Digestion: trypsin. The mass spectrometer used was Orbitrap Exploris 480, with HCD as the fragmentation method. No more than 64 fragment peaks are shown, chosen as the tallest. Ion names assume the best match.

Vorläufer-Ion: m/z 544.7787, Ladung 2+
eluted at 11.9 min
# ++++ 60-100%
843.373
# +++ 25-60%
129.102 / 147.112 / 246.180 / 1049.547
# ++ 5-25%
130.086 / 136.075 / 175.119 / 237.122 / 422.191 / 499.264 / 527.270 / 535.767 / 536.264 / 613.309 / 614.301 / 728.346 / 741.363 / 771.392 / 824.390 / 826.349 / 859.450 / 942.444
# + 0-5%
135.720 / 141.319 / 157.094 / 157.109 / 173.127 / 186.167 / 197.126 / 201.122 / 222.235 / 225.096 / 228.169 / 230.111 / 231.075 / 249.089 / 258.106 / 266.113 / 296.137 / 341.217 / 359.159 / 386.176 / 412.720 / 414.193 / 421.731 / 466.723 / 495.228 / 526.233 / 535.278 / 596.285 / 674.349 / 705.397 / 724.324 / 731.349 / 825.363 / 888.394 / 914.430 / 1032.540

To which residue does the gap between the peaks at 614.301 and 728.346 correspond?
That is a gap of 114.045, so it matches asparagine (N) (residue mass 114.043).

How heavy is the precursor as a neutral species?
Using (m/z − 1.00728) × 2, the mass is 1087.543 Da.

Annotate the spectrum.
129.10	y1-H2O
130.09	y1-NH3
147.11	y1
173.13	internal-LS-CO
201.12	internal-LS
228.17	y2-H2O
246.18	y2
414.19	b3
422.19	b7^2
466.72	y8^2
527.27	b4
535.77	precursor-H2O^2
536.26	precursor-NH3^2
596.29	b5-H2O
614.30	b5
728.35	b6
825.36	b7-H2O
826.35	b7-NH3
843.37	b7
914.43	y8-H2O
942.44	b8

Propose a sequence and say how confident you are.
  RPC[Carbamidomethyl]LSNDVK, probability 99%

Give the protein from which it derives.
Rab3 GTPase-activating protein catalytic subunit (rbg-1, Q93538), residues 41 to 49.

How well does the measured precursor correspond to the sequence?
The computed m/z is 544.7795; the error is therefore -1.5 ppm.